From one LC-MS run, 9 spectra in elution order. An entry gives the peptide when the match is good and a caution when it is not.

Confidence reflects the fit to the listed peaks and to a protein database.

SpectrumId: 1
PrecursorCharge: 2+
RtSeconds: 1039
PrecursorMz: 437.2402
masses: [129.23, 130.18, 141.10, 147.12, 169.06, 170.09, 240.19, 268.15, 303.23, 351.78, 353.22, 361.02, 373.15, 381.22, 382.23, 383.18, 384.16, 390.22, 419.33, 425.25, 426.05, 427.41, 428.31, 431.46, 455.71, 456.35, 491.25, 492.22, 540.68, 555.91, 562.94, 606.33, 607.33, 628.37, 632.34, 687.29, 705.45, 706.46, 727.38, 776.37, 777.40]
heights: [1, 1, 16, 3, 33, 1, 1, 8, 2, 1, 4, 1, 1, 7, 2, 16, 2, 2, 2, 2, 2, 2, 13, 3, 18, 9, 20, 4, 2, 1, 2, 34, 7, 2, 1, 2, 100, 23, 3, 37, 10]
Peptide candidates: {"PAVDTSGVK": "near certain"}
Peaks accounted for: 141.10 -> a2+, 147.12 -> y1+, 169.06 -> b2+, 240.19 -> a3+, 268.15 -> b3+, 303.23 -> y3+, 353.22 -> y7++, 383.18 -> b4+, 384.16 -> b4+ 13C, 390.22 -> y4+, 428.31 -> parent-H2O++, 491.25 -> y5+, 492.22 -> y5+ 13C, 606.33 -> y6+, 607.33 -> y6+ 13C, 628.37 -> b7+, 705.45 -> y7+, 706.46 -> y7+ 13C, 727.38 -> b8+, 776.37 -> y8+, 777.40 -> y8+ 13C

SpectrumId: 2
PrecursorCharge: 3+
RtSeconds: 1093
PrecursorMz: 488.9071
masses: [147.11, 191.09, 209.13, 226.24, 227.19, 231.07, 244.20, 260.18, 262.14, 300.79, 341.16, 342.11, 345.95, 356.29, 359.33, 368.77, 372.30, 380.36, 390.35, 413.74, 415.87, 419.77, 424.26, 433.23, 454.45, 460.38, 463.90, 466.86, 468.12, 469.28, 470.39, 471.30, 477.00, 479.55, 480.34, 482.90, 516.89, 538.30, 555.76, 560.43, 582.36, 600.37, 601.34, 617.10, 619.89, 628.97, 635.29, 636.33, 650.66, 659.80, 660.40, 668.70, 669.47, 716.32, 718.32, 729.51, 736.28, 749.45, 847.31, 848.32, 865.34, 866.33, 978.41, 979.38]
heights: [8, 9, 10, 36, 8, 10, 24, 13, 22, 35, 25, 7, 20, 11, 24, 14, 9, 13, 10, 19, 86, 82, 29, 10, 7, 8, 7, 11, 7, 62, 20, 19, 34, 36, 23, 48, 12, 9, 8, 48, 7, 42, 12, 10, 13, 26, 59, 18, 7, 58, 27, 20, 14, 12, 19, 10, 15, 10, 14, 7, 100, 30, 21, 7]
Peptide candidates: {"E(-18.01)PHSSDTELPKDK": "toss-up", "EPHS(-18.01)SDTELPKDK": "long shot", "EPHSSD(-18.01)TELPKDK": "long shot"}
The peaks do not settle the modification site.
Peaks accounted for for the leading candidate: 147.11 -> y1+, 191.09 -> b2-H2O+, 209.13 -> b2+, 262.14 -> y2+, 300.79 -> y5++, 368.77 -> b7++, 390.35 -> y3+, 415.87 -> y7++, 419.77 -> y11+++, 424.26 -> b8-H2O++, 433.23 -> b4+, 469.28 -> y4-H2O+, 470.39 -> y4-H2O+ 13C, 482.90 -> parent-H2O+++, 516.89 -> y9++, 538.30 -> b10++, 560.43 -> y10++, 582.36 -> y5-H2O+, 600.37 -> y5+, 601.34 -> y5+ 13C, 628.97 -> y11++, 635.29 -> b6+, 636.33 -> b6+ 13C, 659.80 -> b12++, 718.32 -> b7-H2O+, 729.51 -> y6+, 736.28 -> b7+, 847.31 -> b8-H2O+, 848.32 -> b8-H2O+ 13C, 865.34 -> b8+, 866.33 -> b8+ 13C, 978.41 -> b9+, 979.38 -> b9+ 13C

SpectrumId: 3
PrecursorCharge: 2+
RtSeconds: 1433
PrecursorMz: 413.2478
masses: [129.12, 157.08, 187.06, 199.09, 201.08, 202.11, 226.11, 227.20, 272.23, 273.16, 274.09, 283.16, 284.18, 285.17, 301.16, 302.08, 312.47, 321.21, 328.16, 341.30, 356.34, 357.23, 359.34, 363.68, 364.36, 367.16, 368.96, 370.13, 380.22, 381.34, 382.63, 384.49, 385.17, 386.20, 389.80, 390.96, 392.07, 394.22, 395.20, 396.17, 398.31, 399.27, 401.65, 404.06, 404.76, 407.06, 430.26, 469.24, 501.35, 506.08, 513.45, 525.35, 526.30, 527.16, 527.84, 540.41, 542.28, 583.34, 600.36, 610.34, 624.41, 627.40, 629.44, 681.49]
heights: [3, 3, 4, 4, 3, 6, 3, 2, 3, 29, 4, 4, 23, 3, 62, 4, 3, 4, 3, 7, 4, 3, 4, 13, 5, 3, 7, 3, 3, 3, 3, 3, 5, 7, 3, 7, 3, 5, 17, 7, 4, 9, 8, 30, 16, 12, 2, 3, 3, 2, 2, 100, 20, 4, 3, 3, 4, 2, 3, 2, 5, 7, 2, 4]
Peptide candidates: {"SGGVIKPPA": "near certain"}
Peaks accounted for: 187.06 -> y2+, 202.11 -> b3+, 273.16 -> a4+, 283.16 -> b4-H2O+, 284.18 -> y3+, 301.16 -> b4+, 395.20 -> y4-NH3+, 404.06 -> parent-H2O++, 525.35 -> y5+, 526.30 -> y5+ 13C, 542.28 -> b6+, 624.41 -> y6+, 681.49 -> y7+

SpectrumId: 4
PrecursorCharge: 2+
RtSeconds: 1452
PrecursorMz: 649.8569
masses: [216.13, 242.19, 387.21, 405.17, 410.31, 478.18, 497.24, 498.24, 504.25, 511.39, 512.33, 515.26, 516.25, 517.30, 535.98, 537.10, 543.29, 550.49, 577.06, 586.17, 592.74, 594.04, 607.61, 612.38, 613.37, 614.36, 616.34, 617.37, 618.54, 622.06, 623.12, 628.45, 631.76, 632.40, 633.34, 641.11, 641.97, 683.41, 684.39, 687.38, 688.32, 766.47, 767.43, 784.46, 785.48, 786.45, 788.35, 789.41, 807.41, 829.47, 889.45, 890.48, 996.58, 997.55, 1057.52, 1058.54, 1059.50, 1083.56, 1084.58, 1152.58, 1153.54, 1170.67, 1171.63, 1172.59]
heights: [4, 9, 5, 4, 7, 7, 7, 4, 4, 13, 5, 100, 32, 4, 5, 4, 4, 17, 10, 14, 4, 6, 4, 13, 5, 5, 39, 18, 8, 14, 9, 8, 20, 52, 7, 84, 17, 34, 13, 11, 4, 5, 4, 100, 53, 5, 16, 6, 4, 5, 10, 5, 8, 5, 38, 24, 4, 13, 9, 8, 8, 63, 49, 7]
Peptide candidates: {"KLPATTATPDSS(-18.01)K": "very likely", "KLPATTATPDS(-18.01)SK": "long shot"}
The peaks do not settle the modification site.
Peaks accounted for for the leading candidate: 216.13 -> y2+, 242.19 -> b2+, 410.31 -> b4+, 497.24 -> y5-H2O+, 511.39 -> b5+, 512.33 -> b5+ 13C, 515.26 -> y5+, 516.25 -> y5+ 13C, 577.06 -> b12++ or y12-H2O++, 612.38 -> b6+, 613.37 -> b6+ 13C, 616.34 -> y6+, 617.37 -> y6+ 13C, 641.11 -> parent-H2O++, 683.41 -> b7+, 684.39 -> b7+ 13C, 687.38 -> y7+, 688.32 -> y7+ 13C, 766.47 -> b8-H2O+, 784.46 -> b8+, 785.48 -> b8+ 13C, 788.35 -> y8+, 789.41 -> y8+ 13C, 889.45 -> y9+, 890.48 -> y9+ 13C, 996.58 -> b10+, 997.55 -> b10+ 13C, 1057.52 -> y11+, 1058.54 -> y11+ 13C, 1083.56 -> b11+, 1084.58 -> b11+ 13C, 1153.54 -> y12-NH3+, 1170.67 -> y12+, 1171.63 -> y12+ 13C

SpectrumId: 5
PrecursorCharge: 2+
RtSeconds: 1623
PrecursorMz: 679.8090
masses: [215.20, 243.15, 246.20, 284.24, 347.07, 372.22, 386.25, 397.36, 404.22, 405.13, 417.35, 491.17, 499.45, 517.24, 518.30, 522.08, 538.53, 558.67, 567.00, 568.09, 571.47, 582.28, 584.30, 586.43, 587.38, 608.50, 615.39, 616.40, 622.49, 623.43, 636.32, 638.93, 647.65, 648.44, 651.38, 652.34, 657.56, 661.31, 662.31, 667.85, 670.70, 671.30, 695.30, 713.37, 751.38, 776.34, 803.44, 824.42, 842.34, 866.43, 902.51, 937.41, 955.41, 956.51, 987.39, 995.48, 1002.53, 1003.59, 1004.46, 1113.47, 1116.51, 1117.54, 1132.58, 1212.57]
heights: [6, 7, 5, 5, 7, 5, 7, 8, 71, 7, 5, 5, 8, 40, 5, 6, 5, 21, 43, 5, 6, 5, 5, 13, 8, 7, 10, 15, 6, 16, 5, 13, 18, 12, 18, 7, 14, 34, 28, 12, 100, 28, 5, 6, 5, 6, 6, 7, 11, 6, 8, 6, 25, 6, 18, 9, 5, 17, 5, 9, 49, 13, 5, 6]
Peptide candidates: {"LEED(-18.01)GGC(+57.02)VIGGDR": "very likely"}
Peaks accounted for: 215.20 -> a2+, 243.15 -> b2+, 347.07 -> y3+, 372.22 -> b3+, 386.25 -> y4-H2O+, 404.22 -> y4+, 405.13 -> y4+ 13C, 417.35 -> y8++, 517.24 -> y5+, 518.30 -> y5+ 13C, 558.67 -> y11++, 616.40 -> y6+, 623.43 -> y12++, 670.70 -> parent-H2O++, 776.34 -> y7+, 824.42 -> b8-H2O+, 842.34 -> b8+, 937.41 -> b9-H2O+, 955.41 -> b9+, 956.51 -> b9+ 13C, 987.39 -> y10+, 1116.51 -> y11+, 1117.54 -> y11+ 13C

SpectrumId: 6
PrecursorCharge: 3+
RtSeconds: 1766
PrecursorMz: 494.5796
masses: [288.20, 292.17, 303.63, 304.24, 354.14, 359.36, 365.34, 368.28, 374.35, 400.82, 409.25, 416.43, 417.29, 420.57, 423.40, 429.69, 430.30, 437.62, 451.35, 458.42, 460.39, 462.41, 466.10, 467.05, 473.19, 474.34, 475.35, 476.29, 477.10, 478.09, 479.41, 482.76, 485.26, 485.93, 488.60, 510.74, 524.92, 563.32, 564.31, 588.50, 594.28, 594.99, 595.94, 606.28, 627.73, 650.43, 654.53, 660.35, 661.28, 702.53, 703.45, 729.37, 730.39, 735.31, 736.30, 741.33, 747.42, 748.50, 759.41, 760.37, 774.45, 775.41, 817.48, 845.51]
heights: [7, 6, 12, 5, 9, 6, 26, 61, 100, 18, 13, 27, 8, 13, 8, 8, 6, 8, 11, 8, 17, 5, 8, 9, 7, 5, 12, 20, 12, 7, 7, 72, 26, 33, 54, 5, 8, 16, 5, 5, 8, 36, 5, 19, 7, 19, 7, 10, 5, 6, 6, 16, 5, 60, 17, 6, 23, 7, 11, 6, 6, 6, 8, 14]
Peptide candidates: {"(+26.02)-AGHQADEPSFQIR": "likely"}
Peaks accounted for: 288.20 -> y2+, 292.17 -> b3+, 303.63 -> b6++, 365.34 -> y6-H2O++, 368.28 -> b7++, 374.35 -> y6++, 451.35 -> b9-H2O++, 460.39 -> b9++, 488.60 -> parent-H2O+++, 563.32 -> y4+, 564.31 -> y4+ 13C, 606.28 -> b6+, 650.43 -> y5+, 729.37 -> y6-H2O+, 735.31 -> b7+, 736.30 -> b7+ 13C, 747.42 -> y6+, 748.50 -> y6+ 13C

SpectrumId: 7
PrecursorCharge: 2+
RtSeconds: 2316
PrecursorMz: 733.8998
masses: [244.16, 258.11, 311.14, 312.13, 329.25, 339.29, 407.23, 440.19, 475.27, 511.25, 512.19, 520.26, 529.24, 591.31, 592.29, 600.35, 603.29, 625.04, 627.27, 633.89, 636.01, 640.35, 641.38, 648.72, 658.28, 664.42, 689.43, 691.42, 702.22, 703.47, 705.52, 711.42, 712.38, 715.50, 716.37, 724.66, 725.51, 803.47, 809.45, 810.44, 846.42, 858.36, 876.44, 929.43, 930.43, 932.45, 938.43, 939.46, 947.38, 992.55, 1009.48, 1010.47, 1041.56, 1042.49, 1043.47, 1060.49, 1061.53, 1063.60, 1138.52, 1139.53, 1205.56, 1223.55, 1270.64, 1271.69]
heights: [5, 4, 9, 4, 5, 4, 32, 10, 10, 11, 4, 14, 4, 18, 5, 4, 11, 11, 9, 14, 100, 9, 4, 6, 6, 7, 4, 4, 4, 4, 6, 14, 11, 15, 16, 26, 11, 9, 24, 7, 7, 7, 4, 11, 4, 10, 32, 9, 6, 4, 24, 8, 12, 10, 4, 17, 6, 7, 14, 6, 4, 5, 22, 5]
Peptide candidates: {"(+26.02)-VAPLQESIQAQEK": "very likely"}
Peaks accounted for: 258.11 -> y2-H2O+, 407.23 -> b4+, 475.27 -> y4+, 603.29 -> y5+, 636.01 -> y11++, 664.42 -> b6+, 716.37 -> y6+, 803.47 -> y7+, 846.42 -> b8-H2O+, 932.45 -> y8+, 992.55 -> b9+, 1060.49 -> y9+, 1061.53 -> y9+ 13C, 1063.60 -> b10+, 1270.64 -> y11+, 1271.69 -> y11+ 13C

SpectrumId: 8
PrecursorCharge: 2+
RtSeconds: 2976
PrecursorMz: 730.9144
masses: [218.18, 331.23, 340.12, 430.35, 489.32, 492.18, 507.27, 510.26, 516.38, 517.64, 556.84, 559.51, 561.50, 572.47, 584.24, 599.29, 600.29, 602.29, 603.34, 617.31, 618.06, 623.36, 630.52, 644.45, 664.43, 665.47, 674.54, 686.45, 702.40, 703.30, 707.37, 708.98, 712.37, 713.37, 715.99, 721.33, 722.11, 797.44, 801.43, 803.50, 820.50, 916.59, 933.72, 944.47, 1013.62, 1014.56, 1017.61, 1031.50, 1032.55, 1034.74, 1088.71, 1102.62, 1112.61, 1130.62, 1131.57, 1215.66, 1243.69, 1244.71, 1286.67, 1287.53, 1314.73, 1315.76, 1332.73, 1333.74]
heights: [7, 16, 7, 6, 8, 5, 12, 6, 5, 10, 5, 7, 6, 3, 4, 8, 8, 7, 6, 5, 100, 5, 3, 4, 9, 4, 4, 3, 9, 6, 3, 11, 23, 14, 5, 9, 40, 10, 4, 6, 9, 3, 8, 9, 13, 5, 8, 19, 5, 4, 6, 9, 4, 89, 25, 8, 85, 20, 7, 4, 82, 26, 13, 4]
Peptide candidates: {"ED(-18.01)LSTLRFSVLAK": "toss-up", "E(-18.01)DLSTLRFSVLAK": "long shot"}
The peaks do not settle the modification site.
Peaks accounted for for the leading candidate: 218.18 -> y2+, 331.23 -> y3+, 340.12 -> b3+, 430.35 -> y4+, 510.26 -> b5-H2O+, 561.50 -> y10++, 618.06 -> y11++, 623.36 -> b6-H2O+, 664.43 -> y6+, 665.47 -> y6+ 13C, 722.11 -> parent-H2O++, 797.44 -> b7+, 803.50 -> y7-NH3+, 820.50 -> y7+, 933.72 -> y8+, 944.47 -> b8+, 1013.62 -> b9-H2O+, 1017.61 -> y9-NH3+, 1031.50 -> b9+, 1032.55 -> b9+ 13C, 1034.74 -> y9+, 1102.62 -> a10+, 1112.61 -> b10-H2O+, 1130.62 -> b10+, 1131.57 -> b10+ 13C, 1215.66 -> a11+, 1243.69 -> b11+, 1244.71 -> b11+ 13C, 1314.73 -> b12+, 1315.76 -> b12+ 13C

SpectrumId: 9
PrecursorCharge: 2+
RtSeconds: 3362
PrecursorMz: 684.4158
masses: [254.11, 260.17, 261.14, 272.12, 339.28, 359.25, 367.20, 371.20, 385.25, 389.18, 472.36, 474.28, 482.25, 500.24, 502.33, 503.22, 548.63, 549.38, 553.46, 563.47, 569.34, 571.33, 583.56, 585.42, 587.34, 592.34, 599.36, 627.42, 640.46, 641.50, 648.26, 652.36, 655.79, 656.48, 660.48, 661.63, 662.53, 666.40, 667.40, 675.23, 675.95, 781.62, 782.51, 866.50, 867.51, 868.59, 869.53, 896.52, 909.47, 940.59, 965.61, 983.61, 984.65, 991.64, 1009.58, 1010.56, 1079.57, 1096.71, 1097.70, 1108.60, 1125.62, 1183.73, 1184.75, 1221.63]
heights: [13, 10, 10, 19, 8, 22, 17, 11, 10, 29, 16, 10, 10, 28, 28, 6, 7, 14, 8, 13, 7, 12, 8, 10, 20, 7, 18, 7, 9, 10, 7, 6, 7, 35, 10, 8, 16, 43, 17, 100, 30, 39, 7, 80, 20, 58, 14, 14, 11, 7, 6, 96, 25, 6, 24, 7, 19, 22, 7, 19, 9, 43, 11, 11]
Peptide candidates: {"(+26.02)-SASLDSPVLLVIK": "likely"}
Peaks accounted for: 254.11 -> b3-H2O+, 260.17 -> y2+, 272.12 -> b3+, 359.25 -> y3+, 367.20 -> b4-H2O+, 385.25 -> b4+, 472.36 -> y4+, 482.25 -> b5-H2O+, 500.24 -> b5+, 569.34 -> b6-H2O+, 585.42 -> y5+, 587.34 -> b6+, 592.34 -> y11++, 666.40 -> b7-H2O+, 667.40 -> b7-H2O+ 13C, 675.23 -> parent-H2O++, 781.62 -> y7+, 782.51 -> y7+ 13C, 868.59 -> y8+, 869.53 -> y8+ 13C, 896.52 -> b9+, 965.61 -> y9-H2O+, 983.61 -> y9+, 984.65 -> y9+ 13C, 991.64 -> b10-H2O+, 1009.58 -> b10+, 1010.56 -> b10+ 13C, 1096.71 -> y10+, 1097.70 -> y10+ 13C, 1108.60 -> b11+, 1183.73 -> y11+, 1184.75 -> y11+ 13C, 1221.63 -> b12+

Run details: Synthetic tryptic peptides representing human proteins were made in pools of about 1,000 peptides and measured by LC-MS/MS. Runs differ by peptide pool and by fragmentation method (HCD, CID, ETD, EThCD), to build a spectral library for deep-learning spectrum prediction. Experimental condition: run type: standard; material: synthetic tryptic peptide pool. The fragmentation method was CID, and the measurements were made on Orbitrap Fusion ETD. Expect fragment mass errors of up to 0.5 m/z. The sample consists of synthetic peptides.